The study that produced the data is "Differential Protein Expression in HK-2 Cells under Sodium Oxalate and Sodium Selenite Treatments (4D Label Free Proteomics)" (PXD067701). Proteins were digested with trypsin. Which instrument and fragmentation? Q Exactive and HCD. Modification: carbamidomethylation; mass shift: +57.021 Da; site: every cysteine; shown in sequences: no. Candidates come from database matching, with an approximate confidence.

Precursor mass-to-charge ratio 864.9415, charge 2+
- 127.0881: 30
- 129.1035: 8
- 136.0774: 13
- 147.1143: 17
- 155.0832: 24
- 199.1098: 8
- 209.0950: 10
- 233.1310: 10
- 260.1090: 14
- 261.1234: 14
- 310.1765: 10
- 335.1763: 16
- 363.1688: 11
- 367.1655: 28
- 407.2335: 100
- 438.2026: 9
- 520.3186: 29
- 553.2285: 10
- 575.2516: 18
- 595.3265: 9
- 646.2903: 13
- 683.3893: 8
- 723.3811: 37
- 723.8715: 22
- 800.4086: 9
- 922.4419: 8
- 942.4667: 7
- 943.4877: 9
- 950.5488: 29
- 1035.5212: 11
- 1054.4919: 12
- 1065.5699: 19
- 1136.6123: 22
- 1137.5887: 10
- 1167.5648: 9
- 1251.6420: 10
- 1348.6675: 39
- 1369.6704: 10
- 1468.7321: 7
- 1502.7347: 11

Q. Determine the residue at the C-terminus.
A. Lysine (K)

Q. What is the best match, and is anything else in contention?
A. EPGPPDADGPLYLPYK (0.99)

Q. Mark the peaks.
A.
ion	m/z
y1	147.1143
y2	310.1765
y3	407.2335
y4	520.3186
y5	683.3893
y8	950.5488
y9	1065.5699
y10	1136.6123
y11	1251.6420
y12	1348.6675
y13^2	723.3811
y14	1502.7347
y15^2	800.4086
y1-18	129.1035
b2-18	209.0950
b4-18	363.1688
b6-18	575.2516
b7-18	646.2903
a2	199.1098
internal PG-28	127.0881
internal PG	155.0832
internal GPPD	367.1655
internal PPDADG	553.2285
imm Y	136.0774

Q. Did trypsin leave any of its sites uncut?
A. The peptide contains none.

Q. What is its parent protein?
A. Ribosome-binding protein 1 (RRBP1, Q9P2E9), residues 636 to 651.

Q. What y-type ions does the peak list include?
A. y1, y2, y3, y4, y5, y8, y9, y10, y11, y12, y13, y14 and y15.

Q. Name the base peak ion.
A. m/z 407.2335 is assigned as y3, that is, the last 3 residues (PYK), charge 1+.